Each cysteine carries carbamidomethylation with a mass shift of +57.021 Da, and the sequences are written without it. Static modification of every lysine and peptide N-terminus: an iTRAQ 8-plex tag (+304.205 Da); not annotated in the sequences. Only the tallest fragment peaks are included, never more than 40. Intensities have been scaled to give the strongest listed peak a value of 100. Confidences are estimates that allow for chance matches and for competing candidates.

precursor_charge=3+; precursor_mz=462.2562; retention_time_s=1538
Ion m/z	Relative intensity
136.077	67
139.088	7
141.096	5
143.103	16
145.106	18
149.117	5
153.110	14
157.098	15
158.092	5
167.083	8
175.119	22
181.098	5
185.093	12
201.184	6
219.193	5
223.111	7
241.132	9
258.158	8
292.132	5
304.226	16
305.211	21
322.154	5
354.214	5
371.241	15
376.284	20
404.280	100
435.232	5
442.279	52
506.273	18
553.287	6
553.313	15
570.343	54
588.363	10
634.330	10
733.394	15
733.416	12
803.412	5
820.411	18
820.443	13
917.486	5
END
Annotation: b1+ 404.280, imm. Y 136.077, y1+ 175.119, tag ion 305.211, a1+ 376.284, y4+ 506.273, y3-CH4SO+ 371.241, PS-CO internal 157.098, y6-CH4SO+ 733.394, PS internal 185.093, b4-H2O+ 733.416, b3+ 588.363, y5+ 634.330, y1-NH3+ 158.092, y2+ 322.154, y8-CH4SO+ 917.486, y3+ 435.232
Sequence: VPSYQALM[+15.9949]R [confident, 99%]
PTMs: oxidation on M8
Formula: C54[13C]7H101N16[15N]O17S
Calculated monoisotopic mass: 1383.7487 Da
Precursor mass error: -1.4 ppm
Bond coverage: 7 of 8
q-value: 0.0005
Observed mass: 1383.747 Da

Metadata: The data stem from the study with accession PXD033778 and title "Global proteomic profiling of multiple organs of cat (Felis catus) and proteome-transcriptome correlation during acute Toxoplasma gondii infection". The sample was sourced from Felis catus. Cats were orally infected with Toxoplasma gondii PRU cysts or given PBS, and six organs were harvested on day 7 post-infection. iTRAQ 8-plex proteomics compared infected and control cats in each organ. Recorded for this sample: time: 7 days post-infection. The proteins had been digested by trypsin. Instrument: TripleTOF 5600.